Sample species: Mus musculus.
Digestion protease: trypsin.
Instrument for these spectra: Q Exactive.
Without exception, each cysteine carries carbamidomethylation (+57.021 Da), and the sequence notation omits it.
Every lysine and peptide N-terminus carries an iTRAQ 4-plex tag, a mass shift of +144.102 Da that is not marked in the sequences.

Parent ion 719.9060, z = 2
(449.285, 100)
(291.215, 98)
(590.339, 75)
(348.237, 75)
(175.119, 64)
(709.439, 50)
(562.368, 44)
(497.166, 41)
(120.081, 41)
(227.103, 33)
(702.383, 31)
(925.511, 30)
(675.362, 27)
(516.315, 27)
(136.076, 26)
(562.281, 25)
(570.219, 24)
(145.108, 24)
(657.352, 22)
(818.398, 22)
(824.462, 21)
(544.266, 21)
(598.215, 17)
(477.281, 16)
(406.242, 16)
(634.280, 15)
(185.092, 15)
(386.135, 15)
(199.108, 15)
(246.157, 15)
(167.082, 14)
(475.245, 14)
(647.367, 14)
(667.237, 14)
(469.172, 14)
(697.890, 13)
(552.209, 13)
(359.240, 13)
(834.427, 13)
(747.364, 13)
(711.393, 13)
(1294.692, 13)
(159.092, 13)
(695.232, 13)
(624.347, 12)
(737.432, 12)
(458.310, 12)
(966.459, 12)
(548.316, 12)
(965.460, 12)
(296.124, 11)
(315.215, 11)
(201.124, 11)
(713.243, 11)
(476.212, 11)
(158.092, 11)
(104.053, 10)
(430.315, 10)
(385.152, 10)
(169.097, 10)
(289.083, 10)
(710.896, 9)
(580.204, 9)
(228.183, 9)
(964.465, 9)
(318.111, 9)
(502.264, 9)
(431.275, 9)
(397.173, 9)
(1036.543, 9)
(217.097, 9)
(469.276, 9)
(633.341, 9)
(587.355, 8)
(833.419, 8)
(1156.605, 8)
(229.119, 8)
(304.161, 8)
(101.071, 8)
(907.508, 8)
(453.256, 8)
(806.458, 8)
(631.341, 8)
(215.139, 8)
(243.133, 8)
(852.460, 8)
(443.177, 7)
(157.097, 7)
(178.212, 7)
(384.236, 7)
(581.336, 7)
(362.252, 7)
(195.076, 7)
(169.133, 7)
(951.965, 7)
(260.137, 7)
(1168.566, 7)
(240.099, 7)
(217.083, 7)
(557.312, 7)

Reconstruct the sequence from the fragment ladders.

The precursor appears at m/z 719.9060 with charge 2+; its neutral mass is 1437.797 Da.

For the y series, read from the C-terminus and start from water plus a proton (19.018):
y1 291.215: +272.197 = K(+144.10)
y2 406.242: +115.027 = D
y3 477.281: +71.039 = A
y4 624.347: +147.066 = F
y5 737.432: +113.085 = L/I
y6 852.460: +115.028 = D
From the final y ion to the full peptide (MH+): 586.34 = a stretch of undetermined residues

b series, reading in from the N-terminus, initial value a proton (1.007):
b1 246.157: +245.150 = T with the terminal +144.10
b2 359.240: +113.083 = L/I
b3 458.310: +99.070 = V
b4 587.355: +129.045 = E
b5 702.383: +115.028 = D

The spectrum matches TLVEDLFADK, whose calculated mass is 1437.796 Da. Caveat: nothing in these steps tells L from I.

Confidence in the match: almost certain
Ion assignments:
  291.215 y1 +K
  406.242 y2 +D
  477.281 y3 +A
  624.347 y4 +F
  737.432 y5 +L
  852.460 y6 +D
  246.157 b1 +T
  359.240 b2 +L
  458.310 b3 +V
  587.355 b4 +E
  702.383 b5 +D
  430.315 a3
  710.896 precursor-H2O²⁺
  711.393 precursor-NH3²⁺
  120.081 imm. F
  145.108 whole tag